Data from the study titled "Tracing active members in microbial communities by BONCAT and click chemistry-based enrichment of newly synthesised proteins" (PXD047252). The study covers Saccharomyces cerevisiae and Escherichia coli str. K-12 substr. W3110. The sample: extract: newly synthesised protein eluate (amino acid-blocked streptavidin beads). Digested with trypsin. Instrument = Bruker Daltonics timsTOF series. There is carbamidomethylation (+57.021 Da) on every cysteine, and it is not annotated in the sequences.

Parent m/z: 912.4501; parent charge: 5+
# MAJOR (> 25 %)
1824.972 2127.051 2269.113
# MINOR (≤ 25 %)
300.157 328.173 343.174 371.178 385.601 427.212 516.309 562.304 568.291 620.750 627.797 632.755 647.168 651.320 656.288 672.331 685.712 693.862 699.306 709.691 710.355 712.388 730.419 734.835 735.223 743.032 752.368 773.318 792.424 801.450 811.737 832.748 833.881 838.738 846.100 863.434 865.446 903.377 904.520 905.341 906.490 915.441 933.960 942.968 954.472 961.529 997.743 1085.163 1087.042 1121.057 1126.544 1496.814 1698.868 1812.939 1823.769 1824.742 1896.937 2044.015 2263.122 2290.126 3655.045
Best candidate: VKPIRDEDGLAIDFEIEGEYPQFGNNDPRVDDLAVDLVER [highly likely]
Modifications: none; Theoretical neutral mass: 4557.2300 Da; Precursor mass error: -3.5 ppm; Source protein: Formate acetyltransferase 1 (pflB, P09373); Measured neutral mass: 4557.214 Da
Identified fragments: 2269.113 (y20+); 2127.051 (b19+); 1698.868 (b15+); 2290.126 (b20+); 1496.814 (y13+); 1896.937 (y17+); 2044.015 (y18+); 1126.544 (y20-NH3++); 709.691 (b19+++); 516.309 (y4+); 712.388 (y6-H2O+); 906.490 (b16++); 801.450 (y7+); 562.304 (b10++); 300.157 (internal AID); 730.419 (y6+); 863.434 (y15++)